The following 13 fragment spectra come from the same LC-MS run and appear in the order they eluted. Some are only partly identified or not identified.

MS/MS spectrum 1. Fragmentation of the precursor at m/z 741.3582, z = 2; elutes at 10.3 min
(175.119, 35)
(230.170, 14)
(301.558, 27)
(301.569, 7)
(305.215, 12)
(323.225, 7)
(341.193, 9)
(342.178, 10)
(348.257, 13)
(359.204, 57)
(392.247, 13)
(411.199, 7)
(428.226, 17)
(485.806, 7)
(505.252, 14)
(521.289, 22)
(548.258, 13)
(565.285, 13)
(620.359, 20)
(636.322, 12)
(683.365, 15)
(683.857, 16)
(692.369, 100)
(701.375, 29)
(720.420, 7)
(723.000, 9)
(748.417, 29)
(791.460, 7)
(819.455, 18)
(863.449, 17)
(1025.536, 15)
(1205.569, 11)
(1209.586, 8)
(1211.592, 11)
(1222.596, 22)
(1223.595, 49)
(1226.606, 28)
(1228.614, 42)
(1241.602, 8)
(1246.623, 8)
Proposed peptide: (+304.21)-SEVQAHS(+79.97)PSR (confidence 99%)
Mass error: +1.5 ppm
Matched intensity: 53%
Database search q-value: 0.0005
Ions assigned: 175.119 is y1, 305.215 is whole tag, 341.193 is y3-H2O, 342.178 is y3-NH3, 359.204 is y3, 392.247 is b1, 428.226 is y4-H3PO4, 521.289 is b2, 565.285 is y5-H3PO4, 620.359 is b3, 636.322 is y6-H3PO4, 692.369 is parent-H3PO4++, 720.420 is a4, 748.417 is b4, 791.460 is a5, 819.455 is b5, 863.449 is y8-H3PO4, 1025.536 is b7-H3PO4

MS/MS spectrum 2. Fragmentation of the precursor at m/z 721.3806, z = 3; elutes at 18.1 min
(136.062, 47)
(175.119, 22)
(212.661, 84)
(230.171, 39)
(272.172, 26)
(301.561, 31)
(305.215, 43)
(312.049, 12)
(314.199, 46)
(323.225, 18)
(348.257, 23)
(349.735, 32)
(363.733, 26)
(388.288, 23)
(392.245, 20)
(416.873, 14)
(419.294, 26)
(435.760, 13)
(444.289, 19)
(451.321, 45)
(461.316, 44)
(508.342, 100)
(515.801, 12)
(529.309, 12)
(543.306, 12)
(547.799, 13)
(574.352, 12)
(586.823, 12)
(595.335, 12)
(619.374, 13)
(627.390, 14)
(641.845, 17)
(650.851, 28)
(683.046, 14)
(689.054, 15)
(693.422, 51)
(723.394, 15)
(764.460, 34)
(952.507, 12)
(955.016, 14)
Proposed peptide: (+304.21)-RPS(+79.97)VGSQSSQAGQGK(+304.21) (confidence 99%)
Mass error: +2.9 ppm
Matched intensity: 47%
Ions assigned: 305.215 is whole tag, 314.199 is b3-H3PO4++, 363.733 is b4-H3PO4++, 392.245 is b5-H3PO4++, 435.760 is b6-H3PO4++, 451.321 is y1, 461.316 is b1, 508.342 is y2, 543.306 is b8-H3PO4++, 586.823 is b9-H3PO4++, 619.374 is y3-NH3, 627.390 is b3-H3PO4, 650.851 is b10-H3PO4++, 693.422 is y4, 764.460 is y5

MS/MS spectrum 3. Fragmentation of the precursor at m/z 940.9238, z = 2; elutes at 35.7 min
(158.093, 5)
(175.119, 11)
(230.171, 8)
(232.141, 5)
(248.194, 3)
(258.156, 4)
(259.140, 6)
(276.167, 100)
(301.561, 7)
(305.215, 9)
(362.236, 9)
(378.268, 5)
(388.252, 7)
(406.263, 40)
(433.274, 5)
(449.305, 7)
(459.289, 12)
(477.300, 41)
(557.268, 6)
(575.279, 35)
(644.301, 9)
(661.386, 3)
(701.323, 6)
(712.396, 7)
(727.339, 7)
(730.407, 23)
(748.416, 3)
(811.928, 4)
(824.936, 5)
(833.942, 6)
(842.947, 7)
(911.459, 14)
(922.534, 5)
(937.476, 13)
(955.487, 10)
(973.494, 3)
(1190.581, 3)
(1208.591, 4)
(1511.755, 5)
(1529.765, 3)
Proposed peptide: (+304.21)-TAPSS(+79.97)PLTS(+79.97)PSDTR (confidence 90%) / (+304.21)-TAPSSPLT(+79.97)S(+79.97)PSDTR (confidence 5%)
Mass error: +2.1 ppm
Matched intensity: 71%
Ions assigned (first sequence): 158.093 is y1-NH3, 175.119 is y1, 258.156 is y2-H2O, 259.140 is y2-NH3, 276.167 is y2, 305.215 is whole tag, 378.268 is a1, 406.263 is b1, 449.305 is a2, 459.289 is b2-H2O, 477.300 is b2, 557.268 is y5-H2O, 575.279 is y5, 644.301 is y6-H3PO4, 661.386 is b4, 730.407 is b5-H3PO4, 955.487 is y9-H3PO4, 1208.591 is b9-H3PO4

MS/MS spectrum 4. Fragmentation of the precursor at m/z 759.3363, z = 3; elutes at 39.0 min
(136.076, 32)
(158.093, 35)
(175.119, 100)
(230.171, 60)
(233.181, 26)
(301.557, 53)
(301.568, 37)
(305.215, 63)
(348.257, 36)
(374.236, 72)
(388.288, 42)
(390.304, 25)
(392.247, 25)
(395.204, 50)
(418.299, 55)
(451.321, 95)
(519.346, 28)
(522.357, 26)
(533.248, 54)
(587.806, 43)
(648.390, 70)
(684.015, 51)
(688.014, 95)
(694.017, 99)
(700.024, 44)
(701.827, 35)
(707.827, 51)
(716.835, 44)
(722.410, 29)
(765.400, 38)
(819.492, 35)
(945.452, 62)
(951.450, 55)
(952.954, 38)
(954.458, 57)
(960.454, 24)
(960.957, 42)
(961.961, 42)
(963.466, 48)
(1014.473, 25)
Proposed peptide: (+304.21)-LTEERDGS(+79.97)LNQSS(+79.97)GYR (confidence 75%) / (+304.21)-LTEERDGS(+79.97)LNQS(+79.97)SGYR (confidence 15%)
Ions assigned (first sequence): 136.076 is immonium Y, 158.093 is y1-NH3, 175.119 is y1, 305.215 is whole tag, 390.304 is a1, 395.204 is y3, 418.299 is b1, 519.346 is b2, 587.806 is b8-H3PO4++, 648.390 is b3, 765.400 is b11-H3PO4++

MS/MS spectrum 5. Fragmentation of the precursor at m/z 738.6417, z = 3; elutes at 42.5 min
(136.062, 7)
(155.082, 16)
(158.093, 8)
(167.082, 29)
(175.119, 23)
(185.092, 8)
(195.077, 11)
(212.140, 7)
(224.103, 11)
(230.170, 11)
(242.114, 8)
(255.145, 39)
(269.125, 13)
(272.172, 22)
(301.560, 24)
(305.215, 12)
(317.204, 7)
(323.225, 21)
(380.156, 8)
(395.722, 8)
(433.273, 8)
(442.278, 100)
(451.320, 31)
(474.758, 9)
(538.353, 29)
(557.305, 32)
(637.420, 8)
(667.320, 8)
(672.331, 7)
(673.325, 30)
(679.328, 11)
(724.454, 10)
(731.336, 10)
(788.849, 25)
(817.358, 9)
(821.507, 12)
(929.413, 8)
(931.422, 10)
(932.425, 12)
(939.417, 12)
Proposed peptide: (+304.21)-RAEETGMS(+79.97)S(+79.97)EDDGLPR (confidence 80%)
Ions assigned: 158.093 is y1-NH3, 175.119 is y1, 255.145 is y2-NH3, 272.172 is y2, 305.215 is whole tag, 395.722 is b4++, 442.278 is y4, 474.758 is b6++, 557.305 is y5, 672.331 is y6

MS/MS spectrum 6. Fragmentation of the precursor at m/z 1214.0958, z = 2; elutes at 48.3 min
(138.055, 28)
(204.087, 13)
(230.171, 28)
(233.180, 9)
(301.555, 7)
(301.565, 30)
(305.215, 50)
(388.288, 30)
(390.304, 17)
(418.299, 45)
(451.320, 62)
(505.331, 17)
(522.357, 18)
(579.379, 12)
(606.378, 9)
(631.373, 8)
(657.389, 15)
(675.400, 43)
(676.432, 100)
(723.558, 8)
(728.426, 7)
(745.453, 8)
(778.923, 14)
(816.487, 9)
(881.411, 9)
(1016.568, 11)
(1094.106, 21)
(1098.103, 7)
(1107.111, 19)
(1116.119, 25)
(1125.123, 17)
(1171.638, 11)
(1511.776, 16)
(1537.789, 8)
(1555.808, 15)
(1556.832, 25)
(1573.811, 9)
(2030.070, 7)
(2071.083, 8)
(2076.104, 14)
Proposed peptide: (+304.21)-LSTS(+79.97)PATRDEAAS(+79.97)PGAK(+304.21) (confidence 99%)
Mass error: +1.2 ppm
Matched intensity: 54%
Ions assigned: 305.215 is whole tag, 390.304 is a1, 418.299 is b1, 451.320 is y1, 505.331 is b2, 522.357 is y2, 579.379 is y3, 606.378 is b3, 675.400 is b4-H3PO4, 676.432 is y4, 745.453 is y5-H3PO4, 778.923 is y13-H3PO4++, 816.487 is y6-H3PO4, 1016.568 is y8-H3PO4, 1556.832 is y13-H3PO4

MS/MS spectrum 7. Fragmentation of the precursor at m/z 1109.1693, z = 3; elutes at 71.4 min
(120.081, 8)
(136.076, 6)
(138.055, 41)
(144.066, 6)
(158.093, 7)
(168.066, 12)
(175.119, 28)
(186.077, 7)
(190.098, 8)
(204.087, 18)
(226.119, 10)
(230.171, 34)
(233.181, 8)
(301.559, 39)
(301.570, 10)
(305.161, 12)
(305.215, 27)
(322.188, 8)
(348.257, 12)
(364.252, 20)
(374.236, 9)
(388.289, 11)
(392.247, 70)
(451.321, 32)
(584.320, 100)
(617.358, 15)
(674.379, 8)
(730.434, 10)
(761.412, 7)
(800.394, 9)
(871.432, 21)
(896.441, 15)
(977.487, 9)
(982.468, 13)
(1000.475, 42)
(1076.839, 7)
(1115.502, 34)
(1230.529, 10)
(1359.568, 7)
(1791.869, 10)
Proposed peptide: (+304.21)-SPQGSSES(+79.97)TSSDK(+304.21)EDDEATDYVFR (confidence 35%) / (+304.21)-SPQGSSESTS(+79.97)SDK(+304.21)EDDEATDYVFR (confidence 25%) / (+304.21)-SPQGSSEST(+79.97)SSDK(+304.21)EDDEATDYVFR (confidence 20%) / (+304.21)-SPQGSSESTSS(+79.97)DK(+304.21)EDDEATDYVFR (confidence 15%)
Ions assigned (first sequence): 120.081 is immonium F, 136.076 is immonium Y, 158.093 is y1-NH3, 175.119 is y1, 226.119 is int. PQ, 305.161 is y2-NH3, 305.215 is whole tag, 322.188 is y2, 364.252 is a1, 392.247 is b1, 584.320 is y4, 617.358 is b3, 674.379 is b4, 761.412 is b5, 800.394 is y6, 871.432 is y7, 896.441 is y12++, 977.487 is b7, 982.468 is y8-H2O, 1000.475 is y8, 1115.502 is y9, 1230.529 is y10, 1359.568 is y11, 1791.869 is y12

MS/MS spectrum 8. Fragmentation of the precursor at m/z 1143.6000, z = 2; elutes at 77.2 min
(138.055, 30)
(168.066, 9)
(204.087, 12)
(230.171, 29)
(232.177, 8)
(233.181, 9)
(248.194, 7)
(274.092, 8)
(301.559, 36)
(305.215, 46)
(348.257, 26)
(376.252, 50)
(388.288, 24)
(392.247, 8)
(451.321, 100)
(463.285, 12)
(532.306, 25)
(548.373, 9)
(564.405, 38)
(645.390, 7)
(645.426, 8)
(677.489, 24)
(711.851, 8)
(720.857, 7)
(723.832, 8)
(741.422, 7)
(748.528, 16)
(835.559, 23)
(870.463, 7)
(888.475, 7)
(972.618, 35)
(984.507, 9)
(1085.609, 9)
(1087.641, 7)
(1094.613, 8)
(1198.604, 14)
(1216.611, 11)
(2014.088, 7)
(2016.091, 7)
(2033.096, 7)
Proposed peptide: (+304.21)-ASS(+79.97)LNENVDHSALLK(+304.21) (confidence 98%)
Mass error: -2.6 ppm
Matched intensity: 61%
Ions assigned: 305.215 is whole tag, 348.257 is a1, 376.252 is b1, 451.321 is y1, 463.285 is b2, 532.306 is b3-H3PO4, 564.405 is y2, 645.390 is b4-H3PO4, 677.489 is y3, 720.857 is b11-H3PO4++, 748.528 is y4, 835.559 is y5, 888.475 is b6-H3PO4, 972.618 is y6, 1087.641 is y7, 1094.613 is parent-H3PO4++, 1216.611 is b9-H3PO4

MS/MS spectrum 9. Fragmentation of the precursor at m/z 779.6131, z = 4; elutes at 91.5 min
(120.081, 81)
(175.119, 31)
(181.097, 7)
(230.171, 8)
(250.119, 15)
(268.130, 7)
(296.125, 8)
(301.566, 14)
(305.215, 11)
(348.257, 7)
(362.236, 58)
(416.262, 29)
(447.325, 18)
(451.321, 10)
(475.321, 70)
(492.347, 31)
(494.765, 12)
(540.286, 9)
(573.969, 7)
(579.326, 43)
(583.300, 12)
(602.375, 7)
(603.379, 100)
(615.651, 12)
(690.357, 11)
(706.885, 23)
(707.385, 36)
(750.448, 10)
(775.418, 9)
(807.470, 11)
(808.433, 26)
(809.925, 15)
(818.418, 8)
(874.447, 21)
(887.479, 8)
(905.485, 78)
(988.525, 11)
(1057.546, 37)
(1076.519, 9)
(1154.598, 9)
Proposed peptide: (+304.21)-GLQFGSSFQRHS(+79.97)EPST(+79.97)PTQYGALR (confidence 70%) / (+304.21)-GLQFGS(+79.97)SFQRHSEPST(+79.97)PTQYGALR (confidence 15%) / (+304.21)-GLQFGSS(+79.97)FQRHSEPST(+79.97)PTQYGALR (confidence 10%)
Ions assigned (first sequence): 120.081 is immonium F, 175.119 is y1, 305.215 is whole tag, 362.236 is b1, 416.262 is y4, 447.325 is a2, 475.321 is b2, 494.765 is y9-H3PO4++, 579.326 is y5, 603.379 is b3, 690.357 is y6-NH3, 706.885 is b10++, 707.385 is y6, 750.448 is b4, 775.418 is b11++, 807.470 is b5, 808.433 is y7, 809.925 is b12-H3PO4++, 874.447 is b13-H3PO4++, 887.479 is y8-H2O, 905.485 is y8, 988.525 is y9-H3PO4

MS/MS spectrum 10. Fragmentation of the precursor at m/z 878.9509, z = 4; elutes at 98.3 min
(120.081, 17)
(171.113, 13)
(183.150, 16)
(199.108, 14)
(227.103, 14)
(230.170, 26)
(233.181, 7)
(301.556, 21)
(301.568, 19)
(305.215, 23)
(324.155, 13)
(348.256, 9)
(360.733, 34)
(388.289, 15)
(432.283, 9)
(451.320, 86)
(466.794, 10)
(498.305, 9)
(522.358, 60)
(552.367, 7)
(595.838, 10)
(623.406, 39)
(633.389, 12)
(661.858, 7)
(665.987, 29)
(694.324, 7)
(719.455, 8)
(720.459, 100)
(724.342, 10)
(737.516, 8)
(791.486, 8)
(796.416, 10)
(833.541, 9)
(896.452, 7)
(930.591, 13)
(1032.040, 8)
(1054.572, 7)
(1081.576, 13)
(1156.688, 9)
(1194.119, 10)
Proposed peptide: (+304.21)-K(+304.21)GS(+79.97)SEES(+79.97)VDEDRGLVPEPLPTAK(+304.21) (confidence 45%) / (+304.21)-K(+304.21)GS(+79.97)S(+79.97)EESVDEDRGLVPEPLPTAK(+304.21) (confidence 40%)
Ions assigned (first sequence): 171.113 is int. GL, 199.108 is int. PT, 227.103 is int. PE, 305.215 is whole tag, 324.155 is int. PEP, 360.733 is y4++, 432.283 is b3-H3PO4++, 451.320 is y1, 522.358 is y2, 623.406 is y3, 720.459 is y4, 737.516 is b1, 791.486 is y12++, 833.541 is y5, 930.591 is y6, 1156.688 is y8

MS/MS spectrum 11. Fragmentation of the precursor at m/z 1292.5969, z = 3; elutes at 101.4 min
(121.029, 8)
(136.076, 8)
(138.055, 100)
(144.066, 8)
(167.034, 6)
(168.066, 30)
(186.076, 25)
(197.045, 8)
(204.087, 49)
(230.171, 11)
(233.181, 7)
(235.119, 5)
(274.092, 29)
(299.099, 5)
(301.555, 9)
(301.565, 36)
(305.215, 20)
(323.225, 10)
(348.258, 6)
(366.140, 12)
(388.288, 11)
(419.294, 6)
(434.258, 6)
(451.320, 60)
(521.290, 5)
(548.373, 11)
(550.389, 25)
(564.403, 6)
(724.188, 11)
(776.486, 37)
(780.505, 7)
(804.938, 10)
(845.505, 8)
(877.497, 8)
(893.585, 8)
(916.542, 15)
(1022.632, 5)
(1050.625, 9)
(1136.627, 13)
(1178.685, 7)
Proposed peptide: (+304.21)-RSLFLEQSSAGQYTNS(+79.97)DEEDGYAS(+79.97)PEVK(+304.21) (confidence 40%) / (+304.21)-RSLFLEQSSAGQYT(+79.97)NSDEEDGYAS(+79.97)PEVK(+304.21) (confidence 20%) / (+304.21)-RSLFLEQSSAGQY(+79.97)TNSDEEDGYAS(+79.97)PEVK(+304.21) (confidence 20%)
Ions assigned (first sequence): 136.076 is immonium Y, 305.215 is whole tag, 451.320 is y1, 550.389 is y2, 776.486 is y4, 804.938 is b12++, 845.505 is y5-H3PO4, 916.542 is y6-H3PO4, 1022.632 is a6, 1050.625 is b6, 1136.627 is y8-H3PO4, 1178.685 is b7

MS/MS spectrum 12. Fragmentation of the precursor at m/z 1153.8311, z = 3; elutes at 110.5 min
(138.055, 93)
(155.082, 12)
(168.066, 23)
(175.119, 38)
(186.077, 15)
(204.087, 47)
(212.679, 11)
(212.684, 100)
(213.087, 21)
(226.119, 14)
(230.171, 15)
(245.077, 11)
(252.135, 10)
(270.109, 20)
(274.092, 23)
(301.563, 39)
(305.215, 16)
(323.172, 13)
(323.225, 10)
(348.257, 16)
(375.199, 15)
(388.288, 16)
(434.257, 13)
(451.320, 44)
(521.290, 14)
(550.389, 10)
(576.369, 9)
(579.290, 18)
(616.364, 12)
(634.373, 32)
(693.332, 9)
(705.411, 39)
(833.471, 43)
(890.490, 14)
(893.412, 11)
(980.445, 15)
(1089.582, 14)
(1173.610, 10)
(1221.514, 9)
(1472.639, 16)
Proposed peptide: (+304.21)-ESLAQGPDAAT(+79.97)ADELSSLGS(+79.97)DSEANGFAER (confidence 25%) / (+304.21)-ESLAQGPDAATADELS(+79.97)SLGS(+79.97)DSEANGFAER (confidence 25%) / (+304.21)-ESLAQGPDAATADELSS(+79.97)LGS(+79.97)DSEANGFAER (confidence 25%)
Ions assigned (first sequence): 175.119 is y1, 270.109 is int. GPD, 305.215 is whole tag, 375.199 is y3, 434.257 is b1, 521.290 is b2, 579.290 is y5, 616.364 is b3-H2O, 634.373 is b3, 693.332 is y6, 705.411 is b4, 833.471 is b5, 890.490 is b6, 893.412 is y8, 980.445 is y9, 1173.610 is b9, 1221.514 is y12-H3PO4

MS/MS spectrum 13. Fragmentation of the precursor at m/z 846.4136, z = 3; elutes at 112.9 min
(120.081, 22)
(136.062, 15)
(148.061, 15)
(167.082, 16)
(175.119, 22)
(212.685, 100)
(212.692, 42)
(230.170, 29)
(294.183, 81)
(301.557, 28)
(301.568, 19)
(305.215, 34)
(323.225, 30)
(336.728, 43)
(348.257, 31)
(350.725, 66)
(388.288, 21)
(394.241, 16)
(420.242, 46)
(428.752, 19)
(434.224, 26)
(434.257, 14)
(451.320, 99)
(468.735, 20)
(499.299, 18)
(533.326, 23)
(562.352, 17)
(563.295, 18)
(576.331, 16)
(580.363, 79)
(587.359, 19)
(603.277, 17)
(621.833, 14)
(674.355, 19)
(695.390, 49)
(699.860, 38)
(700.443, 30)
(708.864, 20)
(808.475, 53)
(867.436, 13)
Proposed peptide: (+304.21)-RGS(+79.97)IS(+79.97)SMSSVSSVLDEK(+304.21) (confidence 25%) / (+304.21)-RGS(+79.97)ISSMSSVS(+79.97)SVLDEK(+304.21) (confidence 20%) / (+304.21)-RGS(+79.97)ISSMS(+79.97)SVSSVLDEK(+304.21) (confidence 15%) / (+304.21)-RGS(+79.97)ISSMSS(+79.97)VSSVLDEK(+304.21) (confidence 15%)
Ions assigned (first sequence): 294.183 is b3-H3PO4++, 305.215 is whole tag, 350.725 is b4-H3PO4++, 434.224 is b5-H3PO4++, 451.320 is y1, 562.352 is y2-H2O, 580.363 is y2, 587.359 is b3-H3PO4, 695.390 is y3, 700.443 is b4-H3PO4, 808.475 is y4, 867.436 is b5-H3PO4

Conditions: The biological source of the sample is Mus musculus. Brain proteome and phosphoproteome of APP knock-in (NL-G-F) mice were profiled with TMT labelling and compared with wild type controls to understand molecular changes in amyloid pathology. Sample conditions: material: brain. The protease used was trypsin. Instrument used: Q Exactive HF. Fragmentation used: HCD.